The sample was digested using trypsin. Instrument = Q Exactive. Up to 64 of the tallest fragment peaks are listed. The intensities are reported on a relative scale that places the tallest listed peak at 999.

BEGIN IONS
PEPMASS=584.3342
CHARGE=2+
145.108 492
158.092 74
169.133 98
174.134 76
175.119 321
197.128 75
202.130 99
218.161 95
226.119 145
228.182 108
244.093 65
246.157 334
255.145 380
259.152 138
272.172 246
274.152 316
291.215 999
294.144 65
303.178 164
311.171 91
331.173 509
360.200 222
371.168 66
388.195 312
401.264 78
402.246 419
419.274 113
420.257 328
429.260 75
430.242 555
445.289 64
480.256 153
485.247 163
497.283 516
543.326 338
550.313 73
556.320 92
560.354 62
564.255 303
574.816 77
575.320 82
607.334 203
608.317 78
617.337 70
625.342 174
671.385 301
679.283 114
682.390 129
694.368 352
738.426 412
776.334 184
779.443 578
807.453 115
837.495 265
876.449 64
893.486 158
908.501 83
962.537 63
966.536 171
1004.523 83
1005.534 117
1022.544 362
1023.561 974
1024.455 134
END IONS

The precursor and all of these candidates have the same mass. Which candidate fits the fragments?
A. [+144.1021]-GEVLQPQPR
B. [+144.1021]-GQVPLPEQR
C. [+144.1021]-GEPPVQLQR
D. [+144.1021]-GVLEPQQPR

Choice A, [+144.1021]-GEVLQPQPR.

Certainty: 99%
Labelled peaks: intact tag 145.108 | y1-NH3 158.092 | a1 174.134 | y1 175.119 | b1 202.130 | y2-NH3 255.145 | y2 272.172 | a2 303.178 | b2 331.173 | a3 402.246 | b3 430.242 | y4-NH3 480.256 | y4 497.283 | b4 543.326 | y5-NH3 608.317 | y5 625.342 | b5 671.385 | y6 738.426 | y7 837.495 | y8 966.536